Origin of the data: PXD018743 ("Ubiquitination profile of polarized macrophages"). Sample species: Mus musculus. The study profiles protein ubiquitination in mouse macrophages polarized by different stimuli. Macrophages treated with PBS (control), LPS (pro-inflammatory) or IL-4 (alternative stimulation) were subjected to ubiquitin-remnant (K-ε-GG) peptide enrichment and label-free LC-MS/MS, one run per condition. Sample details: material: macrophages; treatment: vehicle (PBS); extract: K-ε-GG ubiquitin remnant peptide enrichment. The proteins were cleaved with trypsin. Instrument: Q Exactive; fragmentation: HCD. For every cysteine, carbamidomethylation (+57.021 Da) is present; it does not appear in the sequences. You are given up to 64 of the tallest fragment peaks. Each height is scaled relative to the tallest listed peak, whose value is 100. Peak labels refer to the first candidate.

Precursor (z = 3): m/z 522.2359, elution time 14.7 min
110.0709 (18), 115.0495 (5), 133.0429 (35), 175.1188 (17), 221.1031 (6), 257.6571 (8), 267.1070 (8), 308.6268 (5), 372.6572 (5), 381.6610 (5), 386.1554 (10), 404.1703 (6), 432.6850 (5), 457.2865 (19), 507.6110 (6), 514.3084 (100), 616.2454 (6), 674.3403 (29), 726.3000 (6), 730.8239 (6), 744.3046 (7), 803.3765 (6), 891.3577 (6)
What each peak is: 110.0709 -> immonium H, 133.0429 -> immonium C(cam), 175.1188 -> y1, 257.6571 -> y3²⁺, 267.1070 -> b2, 308.6268 -> b5-H2O²⁺, 372.6572 -> b6-H2O²⁺, 381.6610 -> b6²⁺, 386.1554 -> b3-H2O, 404.1703 -> b3, 514.3084 -> y3, 616.2454 -> b5-H2O, 674.3403 -> y4, 744.3046 -> b6-H2O, 803.3765 -> y5, 891.3577 -> b7
Proposed sequence: EHHTEQECPK(+114.04)R, 99%
Theoretical neutral mass: 1563.6848 Da; Backbone bonds with an ion: 6 of 10; From protein: TNF receptor-associated factor 2 (Traf2, P39429); Position in protein: 149-159; Taxon: Mus musculus; Observed mass: 1563.686 Da; Order taken from the database: E1-H2, T4-Q6, P9-K10